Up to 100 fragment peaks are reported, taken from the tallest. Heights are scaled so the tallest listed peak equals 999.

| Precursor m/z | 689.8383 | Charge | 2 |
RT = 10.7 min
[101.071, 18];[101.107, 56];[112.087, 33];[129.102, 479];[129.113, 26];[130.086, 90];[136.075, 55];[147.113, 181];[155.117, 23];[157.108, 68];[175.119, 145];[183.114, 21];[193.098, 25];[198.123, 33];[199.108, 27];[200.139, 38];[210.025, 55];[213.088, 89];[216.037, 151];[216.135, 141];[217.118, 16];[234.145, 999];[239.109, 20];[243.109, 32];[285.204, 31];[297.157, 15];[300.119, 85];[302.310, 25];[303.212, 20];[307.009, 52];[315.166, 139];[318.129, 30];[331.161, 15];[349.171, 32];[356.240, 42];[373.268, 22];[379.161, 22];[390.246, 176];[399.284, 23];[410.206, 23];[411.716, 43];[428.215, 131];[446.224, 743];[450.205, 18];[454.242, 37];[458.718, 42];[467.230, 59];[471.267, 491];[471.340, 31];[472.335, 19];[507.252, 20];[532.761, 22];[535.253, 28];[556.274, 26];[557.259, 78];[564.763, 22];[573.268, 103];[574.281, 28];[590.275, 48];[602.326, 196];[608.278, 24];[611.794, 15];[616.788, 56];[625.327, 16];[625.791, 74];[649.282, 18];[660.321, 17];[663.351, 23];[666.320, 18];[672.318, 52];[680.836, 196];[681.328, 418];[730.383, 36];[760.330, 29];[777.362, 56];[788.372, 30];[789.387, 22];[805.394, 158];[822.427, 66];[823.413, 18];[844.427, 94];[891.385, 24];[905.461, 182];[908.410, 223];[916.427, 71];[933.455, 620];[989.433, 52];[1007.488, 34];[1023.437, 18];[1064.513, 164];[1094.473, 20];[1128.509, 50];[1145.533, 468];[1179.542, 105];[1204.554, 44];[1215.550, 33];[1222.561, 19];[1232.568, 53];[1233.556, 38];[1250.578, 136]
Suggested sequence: RKADGYNQPDSK
P(correct): 0.90
Modified residues: none; Calculated mass: 1377.6637 Da; Precursor mass error: -1.2 ppm; Explained intensity: 74%; Backbone bonds with an ion: 9 of 11; Precursor neutral mass: 1377.662 Da; Order not fixed by the main ion series: G5-N7
Fragment ions: Q immonium 101.071 | K immonium 101.107 | R-NH3 immonium 112.087 | y1-H2O 129.102 | a1 129.113 | y1-NH3 130.086 | Y immonium 136.075 | y1 147.113 | int KA 200.139 | int PD 213.088 | y2-H2O 216.135 | y2-NH3 217.118 | y2 234.145 | int NQ 243.109 | b2 285.204 | int PDS 300.119 | int KAD 315.166 | y3-H2O 331.161 | y3 349.171 | b3 356.240 | y4-H2O 428.215 | y4 446.224 | b4-NH3 454.242 | b8-NH3^2 458.718 | b8^2 467.230 | b4 471.267 | y5-H2O 556.274 | y5-NH3 557.259 | b10^2 573.268 | y5 574.281 | b11-NH3^2 608.278 | y11^2 611.794 | b11^2 616.788 | p-H2O^2 680.836 | p-NH3^2 681.328 | b7-NH3 788.372 | b7 805.394 | y8-NH3 891.385 | a8 905.461 | y8 908.410 | b8-NH3 916.427 | b8 933.455 | y9 1023.437 | y10 1094.473 | b10-NH3 1128.509 | b10 1145.533 | y11-H2O 1204.554 | y11 1222.561 | b11 1232.568

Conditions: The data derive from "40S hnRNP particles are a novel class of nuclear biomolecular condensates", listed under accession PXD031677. The analysed material came from Homo sapiens. The peptides result from digestion with trypsin.